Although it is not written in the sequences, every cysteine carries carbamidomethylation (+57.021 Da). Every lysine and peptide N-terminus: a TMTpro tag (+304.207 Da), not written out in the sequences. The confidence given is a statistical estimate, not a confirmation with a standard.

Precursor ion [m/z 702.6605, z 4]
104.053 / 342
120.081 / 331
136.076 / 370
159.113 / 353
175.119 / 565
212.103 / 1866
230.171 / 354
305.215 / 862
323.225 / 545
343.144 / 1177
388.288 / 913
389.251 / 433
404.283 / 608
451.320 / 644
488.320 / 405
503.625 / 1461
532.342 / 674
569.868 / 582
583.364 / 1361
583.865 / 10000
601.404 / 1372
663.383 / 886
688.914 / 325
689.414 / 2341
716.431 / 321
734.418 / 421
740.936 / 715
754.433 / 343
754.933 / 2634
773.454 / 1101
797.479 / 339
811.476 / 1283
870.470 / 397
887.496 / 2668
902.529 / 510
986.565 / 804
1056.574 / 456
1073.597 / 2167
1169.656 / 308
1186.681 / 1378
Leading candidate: VAGMAKPNMIISVNGDLVTIR - high
Explained intensity: 81% | Cleavages seen: 17 of 20 | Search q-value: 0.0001 | Protein match: Fatty acid-binding protein, adipocyte (Fabp4, P04117) | Residues: 33-53 | Protein's organism: Mus musculus | Neutral mass: 2806.613 Da | Order not shown by the fragments: A2-G3, P7-N8, T19-I20
Peaks accounted for: 175.119 [y1], 389.251 [y3], 488.320 [y4], 601.404 [y5], 716.431 [y6], 773.454 [y7], 887.496 [y8], 986.565 [y9], 1073.597 [y10], 1186.681 [y11], 404.283 [b1], 532.342 [b3], 663.383 [b4], 734.418 [b5], 583.865 [b6 2+], 689.414 [b8 2+], 754.933 [b9 2+], 811.476 [b10 2+], 870.470 [y8-NH3], 1056.574 [y10-NH3], 1169.656 [y11-NH3], 902.529 [b12-H2O 2+], 212.103 [internal-PN], 343.144 [internal-PNM], 104.053 [imm(M)], 305.215 [tag ion]

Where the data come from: The sample derives from Mus musculus. Conditions of this sample: material: heart. The protease used was trypsin. Acquisition details: instrument Orbitrap Fusion Lumos, fragmentation HCD.